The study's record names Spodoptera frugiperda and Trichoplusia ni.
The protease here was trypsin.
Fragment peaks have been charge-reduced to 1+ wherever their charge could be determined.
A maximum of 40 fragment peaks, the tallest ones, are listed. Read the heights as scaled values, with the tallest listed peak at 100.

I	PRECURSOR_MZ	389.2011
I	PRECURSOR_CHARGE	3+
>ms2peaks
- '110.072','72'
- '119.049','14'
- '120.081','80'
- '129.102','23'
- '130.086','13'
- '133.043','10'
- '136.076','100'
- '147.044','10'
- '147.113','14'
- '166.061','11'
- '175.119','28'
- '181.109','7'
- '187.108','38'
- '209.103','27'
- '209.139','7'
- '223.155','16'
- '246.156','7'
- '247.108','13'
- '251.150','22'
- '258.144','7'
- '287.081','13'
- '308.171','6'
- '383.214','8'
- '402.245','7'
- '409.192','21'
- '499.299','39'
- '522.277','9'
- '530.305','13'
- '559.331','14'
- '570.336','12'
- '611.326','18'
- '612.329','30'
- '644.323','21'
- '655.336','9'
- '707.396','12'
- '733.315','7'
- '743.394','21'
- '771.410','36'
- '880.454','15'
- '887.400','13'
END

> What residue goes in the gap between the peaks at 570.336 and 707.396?
The step is 137.060; histidine (H) has residue mass 137.059 and matches it.

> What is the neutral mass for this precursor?
In daltons, 1164.581, from (m/z − 1.00728) × 3.

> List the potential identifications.
  LGC(cam)QHAPGIGR: 99%

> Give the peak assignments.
{"110.072": "Imm-H", "133.043": "Imm-C(cam)", "175.119": "y1+", "402.245": "y4+", "499.299": "y5+", "570.336": "y6+", "707.396": "y7+"}

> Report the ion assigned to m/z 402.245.
The annotation at m/z 402.245 is y4+, which stands for the last 4 residues (GIGR), charge 1+.

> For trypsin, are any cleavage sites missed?
No missed cleavages.

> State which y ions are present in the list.
y1, y4, y5, y6 and y7.